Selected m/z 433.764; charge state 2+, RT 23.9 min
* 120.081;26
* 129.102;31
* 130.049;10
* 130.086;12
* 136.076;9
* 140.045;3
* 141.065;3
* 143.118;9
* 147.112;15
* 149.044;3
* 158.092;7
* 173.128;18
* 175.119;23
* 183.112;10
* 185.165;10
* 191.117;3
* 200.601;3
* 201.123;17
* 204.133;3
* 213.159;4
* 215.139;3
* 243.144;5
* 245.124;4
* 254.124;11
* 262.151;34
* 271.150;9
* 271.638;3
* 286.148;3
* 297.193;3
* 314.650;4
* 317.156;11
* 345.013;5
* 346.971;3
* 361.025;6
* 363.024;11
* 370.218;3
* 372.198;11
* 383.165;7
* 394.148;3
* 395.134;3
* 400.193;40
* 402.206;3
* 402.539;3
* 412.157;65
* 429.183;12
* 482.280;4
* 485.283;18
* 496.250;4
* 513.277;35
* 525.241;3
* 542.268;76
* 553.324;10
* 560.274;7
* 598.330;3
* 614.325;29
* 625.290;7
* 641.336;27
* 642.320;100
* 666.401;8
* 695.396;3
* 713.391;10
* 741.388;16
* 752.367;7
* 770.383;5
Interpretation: SLLAVAHR, 90%
Formula: C38H67N13O10
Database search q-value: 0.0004
Source protein: Importin subunit beta-1 (KPNB1, Q9FJD4)
Position in protein: 507-514
Stretches of unproven order: S1-L2, V5-H7
Peak labels:
* 158.092 = y1-NH3
* 173.128 = a2
* 175.119 = y1
* 183.112 = b2-H2O
* 201.123 = b2
* 482.280 = y4
* 553.324 = y5
* 666.401 = y6

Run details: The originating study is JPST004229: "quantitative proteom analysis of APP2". The sample is from Arabidopsis thaliana. Proteolysis: trypsin. MS instrument: Orbitrap Exploris 480 | fragmentation: HCD.